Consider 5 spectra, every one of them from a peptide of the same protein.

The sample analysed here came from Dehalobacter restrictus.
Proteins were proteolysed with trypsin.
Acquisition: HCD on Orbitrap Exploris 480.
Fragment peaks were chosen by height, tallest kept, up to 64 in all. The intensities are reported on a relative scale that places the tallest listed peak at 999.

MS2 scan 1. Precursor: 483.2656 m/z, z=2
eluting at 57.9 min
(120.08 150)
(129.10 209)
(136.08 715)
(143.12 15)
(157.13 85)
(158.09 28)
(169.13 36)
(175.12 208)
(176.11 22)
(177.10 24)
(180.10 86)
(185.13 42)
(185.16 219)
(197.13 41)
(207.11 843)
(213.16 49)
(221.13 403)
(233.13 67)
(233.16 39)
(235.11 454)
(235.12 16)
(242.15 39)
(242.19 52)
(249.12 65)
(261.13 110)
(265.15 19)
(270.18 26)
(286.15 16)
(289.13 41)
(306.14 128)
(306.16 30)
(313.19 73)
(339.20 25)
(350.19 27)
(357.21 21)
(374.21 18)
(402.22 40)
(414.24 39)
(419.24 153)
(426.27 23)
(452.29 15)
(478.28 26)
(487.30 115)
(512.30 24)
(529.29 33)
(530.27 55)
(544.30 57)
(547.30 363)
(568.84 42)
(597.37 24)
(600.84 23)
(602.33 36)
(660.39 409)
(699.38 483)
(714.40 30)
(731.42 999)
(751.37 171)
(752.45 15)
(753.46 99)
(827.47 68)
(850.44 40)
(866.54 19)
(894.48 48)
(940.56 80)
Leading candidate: AYALQLMR
Estimated confidence: 0.99
Fragment matches: Imm-Y (136.08) | internal AL-CO (157.13) | y1-NH3+ (158.09) | y1+ (175.12) | internal AL (185.13) | a2+ (207.11) | b2+ (235.11) | internal LQ (242.15) | y2-NH3+ (289.13) | b3+ (306.14) | y2+ (306.16) | internal ALQ (313.19) | y3-NH3+ (402.22) | y3+ (419.24) | internal ALQL (426.27) | y4-H2O+ (529.29) | y4-NH3+ (530.27) | y4+ (547.30) | y5+ (660.39) | y6-NH3+ (714.40) | y6+ (731.42) | y7+ (894.48)
Further peaks fit a co-eluting peptide: TFLM(+15.99)LKPDAIQR [z=3] - b2+ (249.12) | y4+ (487.30) | y5+ (602.33) | y6+ (699.38) | y7+ (827.47) | y8+ (940.56)

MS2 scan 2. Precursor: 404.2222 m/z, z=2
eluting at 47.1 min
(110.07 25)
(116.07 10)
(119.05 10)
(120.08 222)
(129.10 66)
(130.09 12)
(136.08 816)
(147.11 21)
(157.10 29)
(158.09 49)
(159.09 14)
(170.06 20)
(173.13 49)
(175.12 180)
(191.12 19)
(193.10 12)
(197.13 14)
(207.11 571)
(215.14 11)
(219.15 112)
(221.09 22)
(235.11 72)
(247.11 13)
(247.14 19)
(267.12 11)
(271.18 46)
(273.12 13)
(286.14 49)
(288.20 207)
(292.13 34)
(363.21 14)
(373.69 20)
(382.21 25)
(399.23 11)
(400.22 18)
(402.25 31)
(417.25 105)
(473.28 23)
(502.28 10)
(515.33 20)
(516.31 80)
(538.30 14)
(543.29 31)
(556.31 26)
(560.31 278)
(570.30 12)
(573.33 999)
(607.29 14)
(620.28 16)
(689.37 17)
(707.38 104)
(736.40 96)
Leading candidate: AYGVEIR
Estimated confidence: 0.99
Fragment matches: internal GV-CO (129.10) | Imm-Y (136.08) | internal GV (157.10) | y1-NH3+ (158.09) | y1+ (175.12) | internal YG-CO (193.10) | a2+ (207.11) | internal YG (221.09) | b2+ (235.11) | y2-NH3+ (271.18) | internal GVE (286.14) | y2+ (288.20) | b3+ (292.13) | y3-H2O+ (399.23) | y3-NH3+ (400.22) | y3+ (417.25) | y4+ (516.31) | y5-NH3+ (556.31) | y5+ (573.33) | y6+ (736.40)

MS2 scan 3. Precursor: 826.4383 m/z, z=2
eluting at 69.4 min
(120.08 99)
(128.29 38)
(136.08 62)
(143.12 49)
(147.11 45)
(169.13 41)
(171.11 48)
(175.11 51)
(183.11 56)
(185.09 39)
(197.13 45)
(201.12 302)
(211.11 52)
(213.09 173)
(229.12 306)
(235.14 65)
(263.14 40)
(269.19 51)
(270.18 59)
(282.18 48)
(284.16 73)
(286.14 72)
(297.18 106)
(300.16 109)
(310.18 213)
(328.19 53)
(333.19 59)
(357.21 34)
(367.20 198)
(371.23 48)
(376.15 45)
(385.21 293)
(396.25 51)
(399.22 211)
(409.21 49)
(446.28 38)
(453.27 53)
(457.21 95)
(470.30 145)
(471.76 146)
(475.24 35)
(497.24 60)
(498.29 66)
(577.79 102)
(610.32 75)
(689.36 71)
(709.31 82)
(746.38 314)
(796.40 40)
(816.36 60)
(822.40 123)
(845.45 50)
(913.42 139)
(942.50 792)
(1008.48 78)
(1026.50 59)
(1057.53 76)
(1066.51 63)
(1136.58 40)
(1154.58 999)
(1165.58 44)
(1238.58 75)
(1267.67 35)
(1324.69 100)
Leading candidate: EVVGLPDPVGGGELWK
Estimated confidence: 0.99
Fragment matches: internal GL-CO (143.12) | y1+ (147.11) | internal PV-CO (169.13) | internal GL (171.11) | internal PD-CO (185.09) | internal PV (197.13) | a2+ (201.12) | b2-H2O+ (211.11) | internal PD (213.09) | b2+ (229.12) | internal VGL (270.18) | internal GEL (300.16) | b3-H2O+ (310.18) | b3+ (328.19) | y2+ (333.19) | a4+ (357.21) | b4-H2O+ (367.20) | b4+ (385.21) | internal PDPV (409.21) | y3+ (446.28) | a5+ (470.30) | y9++ (471.76) | internal PVGGGE (497.24) | b5+ (498.29) | y11++ (577.79) | y6+ (689.36) | y7+ (746.38) | y8+ (845.45) | y9+ (942.50) | y10+ (1057.53) | y11-H2O+ (1136.58) | y11+ (1154.58) | y12+ (1267.67) | y13+ (1324.69)
Further peaks fit a co-eluting peptide: YVALDQDAFAFPDLPPEDYHR [z=3] - b2+ (263.14) | y3+ (475.24) | y6+ (816.36) | y7+ (913.42) | y8+ (1026.50) | y10+ (1238.58)

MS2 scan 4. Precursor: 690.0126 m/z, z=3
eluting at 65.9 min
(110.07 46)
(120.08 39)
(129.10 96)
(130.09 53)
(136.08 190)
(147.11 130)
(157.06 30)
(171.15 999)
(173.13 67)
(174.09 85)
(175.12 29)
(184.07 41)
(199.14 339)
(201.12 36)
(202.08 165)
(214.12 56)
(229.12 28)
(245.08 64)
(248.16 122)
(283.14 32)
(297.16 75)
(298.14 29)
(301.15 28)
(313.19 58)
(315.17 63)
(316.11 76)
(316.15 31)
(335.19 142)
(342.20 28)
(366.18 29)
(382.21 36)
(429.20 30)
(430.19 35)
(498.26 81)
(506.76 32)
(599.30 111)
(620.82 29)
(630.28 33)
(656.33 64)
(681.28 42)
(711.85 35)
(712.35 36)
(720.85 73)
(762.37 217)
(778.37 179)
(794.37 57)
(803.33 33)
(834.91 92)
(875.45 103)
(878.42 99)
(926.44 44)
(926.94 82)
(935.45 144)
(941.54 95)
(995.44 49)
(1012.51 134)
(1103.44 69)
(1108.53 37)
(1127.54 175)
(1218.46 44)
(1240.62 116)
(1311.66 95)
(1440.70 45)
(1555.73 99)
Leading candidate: VVNSIDEALDHIYTYSTK
Estimated confidence: 0.99
Fragment matches: Imm-H (110.07) | y1-H2O+ (129.10) | y1-NH3+ (130.09) | Imm-Y (136.08) | y1+ (147.11) | a2+ (171.15) | internal SI-CO (173.13) | internal NS-CO (174.09) | internal NS-H2O (184.07) | b2+ (199.14) | internal SI (201.12) | internal NS (202.08) | internal VN (214.12) | internal ID (229.12) | internal DE (245.08) | y2+ (248.16) | internal VNS-H2O (283.14) | internal NSI-H2O (297.16) | internal SID-H2O (298.14) | internal VNS (301.15) | b3+ (313.19) | internal NSI (315.17) | internal DEA (316.11) | internal SID (316.15) | y3+ (335.19) | internal LDH (366.18) | b4-H2O+ (382.21) | internal IDEA (429.20) | internal NSID (430.19) | y4+ (498.26) | y8++ (506.76) | y5+ (599.30) | y10++ (620.82) | y11++ (656.33) | y12-H2O++ (711.85) | y12-H2O++ M+1 (712.35) | y12++ (720.85) | y6+ (762.37) | y13++ (778.37) | y14++ (834.91) | y7+ (875.45) | y15++ (878.42) | y16-H2O++ (926.44) | y16-NH3++ (926.94) | y16++ (935.45) | y8+ (1012.51) | y9+ (1127.54) | y10+ (1240.62) | y11+ (1311.66) | y12+ (1440.70) | y13+ (1555.73)

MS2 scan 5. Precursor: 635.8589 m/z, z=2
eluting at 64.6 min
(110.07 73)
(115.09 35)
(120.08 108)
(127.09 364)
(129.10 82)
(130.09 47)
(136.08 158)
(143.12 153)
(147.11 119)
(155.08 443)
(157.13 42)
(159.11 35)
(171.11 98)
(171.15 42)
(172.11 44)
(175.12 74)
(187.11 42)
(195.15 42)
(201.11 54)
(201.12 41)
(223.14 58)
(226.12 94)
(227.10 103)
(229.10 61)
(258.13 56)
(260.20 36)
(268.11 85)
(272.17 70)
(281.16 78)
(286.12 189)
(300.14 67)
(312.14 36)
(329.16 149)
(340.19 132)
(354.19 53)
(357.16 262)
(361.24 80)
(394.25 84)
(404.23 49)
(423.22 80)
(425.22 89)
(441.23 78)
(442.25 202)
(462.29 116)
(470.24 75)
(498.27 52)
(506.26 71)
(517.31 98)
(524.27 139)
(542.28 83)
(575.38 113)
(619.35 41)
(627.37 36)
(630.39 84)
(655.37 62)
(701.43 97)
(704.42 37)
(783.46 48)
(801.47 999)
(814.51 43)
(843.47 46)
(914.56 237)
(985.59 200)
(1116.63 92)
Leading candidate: GPMALPELTTIK
Estimated confidence: 0.99
Fragment matches: a2+ (127.09) | y1-H2O+ (129.10) | y1-NH3+ (130.09) | y1+ (147.11) | b2+ (155.08) | internal PM-CO (201.11) | internal PE (227.10) | internal PM (229.10) | a3+ (258.13) | y2+ (260.20) | b3-H2O+ (268.11) | b3+ (286.12) | internal PMA (300.14) | a4+ (329.16) | internal LPE (340.19) | b4+ (357.16) | y3+ (361.24) | internal PELT (441.23) | a5+ (442.25) | y4+ (462.29) | b5+ (470.24) | internal PELTT (542.28) | y5+ (575.38) | internal PELTTI (655.37) | y6+ (704.42) | y7-H2O+ (783.46) | y7+ (801.47) | y8+ (914.56) | y9+ (985.59) | y10+ (1116.63)

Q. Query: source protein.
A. Gamma-glutamyl phosphate reductase (proA, A0A857DIY0).

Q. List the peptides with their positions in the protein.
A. EVVGLPDPVGGGELWK (87-102), AYALQLMR (186-193), AYGVEIR (283-289), VVNSIDEALDHIYTYSTK (322-339), GPMALPELTTIK (395-406).

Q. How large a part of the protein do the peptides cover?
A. In residues: 61 of 417, or 15%.